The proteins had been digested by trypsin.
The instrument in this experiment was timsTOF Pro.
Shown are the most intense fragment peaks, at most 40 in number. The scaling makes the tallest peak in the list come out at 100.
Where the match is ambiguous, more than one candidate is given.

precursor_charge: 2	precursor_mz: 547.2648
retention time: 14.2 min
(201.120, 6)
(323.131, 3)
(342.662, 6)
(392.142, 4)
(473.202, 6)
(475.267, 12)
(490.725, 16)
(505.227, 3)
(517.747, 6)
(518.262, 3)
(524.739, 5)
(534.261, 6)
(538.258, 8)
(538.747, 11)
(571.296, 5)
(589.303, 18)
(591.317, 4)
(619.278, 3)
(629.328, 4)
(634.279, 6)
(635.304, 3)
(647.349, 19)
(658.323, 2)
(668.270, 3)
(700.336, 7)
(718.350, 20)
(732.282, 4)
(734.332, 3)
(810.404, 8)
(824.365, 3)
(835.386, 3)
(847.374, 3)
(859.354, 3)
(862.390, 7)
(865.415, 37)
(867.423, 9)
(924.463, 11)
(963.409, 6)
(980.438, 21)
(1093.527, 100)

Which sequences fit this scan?
IDFENKDGR (high)

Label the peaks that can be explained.
  201.120 a2
  392.142 DFE internal
  475.267 y4
  490.725 y8++
  505.227 b4
  538.258 prec-H2O++
  538.747 prec-NH3++
  571.296 y5-H2O
  589.303 y5
  619.278 b5
  700.336 y6-H2O
  718.350 y6
  862.390 b7
  865.415 y7
  963.409 y8-NH3
  980.438 y8
  1093.527 prec

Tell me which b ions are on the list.
b4, b5 and b7.